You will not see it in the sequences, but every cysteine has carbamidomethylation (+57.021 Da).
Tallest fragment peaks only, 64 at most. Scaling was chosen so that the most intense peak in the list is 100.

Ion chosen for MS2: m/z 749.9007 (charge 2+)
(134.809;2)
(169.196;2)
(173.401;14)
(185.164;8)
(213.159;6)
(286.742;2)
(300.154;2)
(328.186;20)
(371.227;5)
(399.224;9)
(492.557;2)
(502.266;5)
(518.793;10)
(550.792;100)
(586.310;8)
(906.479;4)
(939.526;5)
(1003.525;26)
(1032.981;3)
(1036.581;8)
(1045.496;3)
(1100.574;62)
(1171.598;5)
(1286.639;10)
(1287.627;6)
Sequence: VLDAPPGM[Oxidation]SVQQIK, leaning, 80%; else VLDAPP[Oxidation]GMSVQQIK, doubtful, 10%
Same sequence; the site is what is uncertain.
From protein: Phage tail sheath protein (FEAC_28460, A0A0D8FR14) | Species: Ferrimicrobium acidiphilum
Peak labels (top candidate):
(134.809;2) ?
(169.196;2) ?
(173.401;14) ?
(185.164;8) a2
(213.159;6) b2
(286.742;2) ?
(300.154;2) internal-LDA
(328.186;20) b3
(371.227;5) y3-NH3
(399.224;9) b4
(492.557;2) ?
(502.266;5) y9^2
(518.793;10) y10-CH4SO^2
(550.792;100) y10^2
(586.310;8) y11^2
(906.479;4) y8
(939.526;5) y9-CH4SO
(1003.525;26) y9
(1032.981;3) ?
(1036.581;8) y10-CH4SO
(1045.496;3) ?
(1100.574;62) y10
(1171.598;5) ?
(1286.639;10) y12
(1287.627;6) ?

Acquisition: The analysed material came from Ferrimicrobium acidiphilum DSM 19497. Experimental condition: run type: fraction series; strain: DSM 19497; material: cells; fraction: basic reverse phase fraction 10. Cleaved with trypsin. Which instrument and fragmentation? Orbitrap Fusion and HCD.